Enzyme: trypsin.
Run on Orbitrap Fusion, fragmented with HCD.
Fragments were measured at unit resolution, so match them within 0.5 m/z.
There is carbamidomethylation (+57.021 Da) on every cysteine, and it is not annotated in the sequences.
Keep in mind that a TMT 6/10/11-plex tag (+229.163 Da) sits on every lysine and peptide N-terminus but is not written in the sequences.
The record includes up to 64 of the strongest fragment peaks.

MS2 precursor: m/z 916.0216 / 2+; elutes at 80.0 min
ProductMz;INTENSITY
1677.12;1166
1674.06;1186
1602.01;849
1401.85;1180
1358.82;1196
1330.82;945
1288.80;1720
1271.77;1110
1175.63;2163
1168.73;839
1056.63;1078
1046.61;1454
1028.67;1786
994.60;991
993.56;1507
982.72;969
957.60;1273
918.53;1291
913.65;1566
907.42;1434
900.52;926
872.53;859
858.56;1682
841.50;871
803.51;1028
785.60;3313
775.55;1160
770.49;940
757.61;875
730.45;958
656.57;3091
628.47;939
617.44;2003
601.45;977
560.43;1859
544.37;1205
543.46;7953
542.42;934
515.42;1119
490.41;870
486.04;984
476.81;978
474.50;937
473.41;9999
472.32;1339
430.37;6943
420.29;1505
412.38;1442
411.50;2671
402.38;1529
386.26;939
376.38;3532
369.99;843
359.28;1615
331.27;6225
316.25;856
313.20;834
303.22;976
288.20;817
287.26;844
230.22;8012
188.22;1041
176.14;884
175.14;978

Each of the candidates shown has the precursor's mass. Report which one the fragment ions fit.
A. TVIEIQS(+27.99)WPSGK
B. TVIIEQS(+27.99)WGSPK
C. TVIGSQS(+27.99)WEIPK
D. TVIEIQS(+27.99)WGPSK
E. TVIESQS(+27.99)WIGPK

TVIIEQS(+27.99)WGSPK, choice B.

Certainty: 90%
Assigned peaks: 303.22 a1, 331.27 b1, 359.28 y1-NH3, 376.38 y1, 402.38 a2, 430.37 b2, 473.41 y2, 474.50 y2 M+1, 515.42 a3, 542.42 y3-H2O, 543.46 b3, 544.37 b3 M+1, 560.43 y3, 617.44 y4, 628.47 a4, 656.57 b4, 757.61 a5, 785.60 b5, 803.51 y5, 900.52 y6-H2O, 907.42 precursor-H2O²⁺, 913.65 b6, 918.53 y6, 1028.67 b7, 1046.61 y7, 1175.63 y8, 1271.77 b9, 1288.80 y9, 1330.82 a10, 1358.82 b10, 1401.85 y10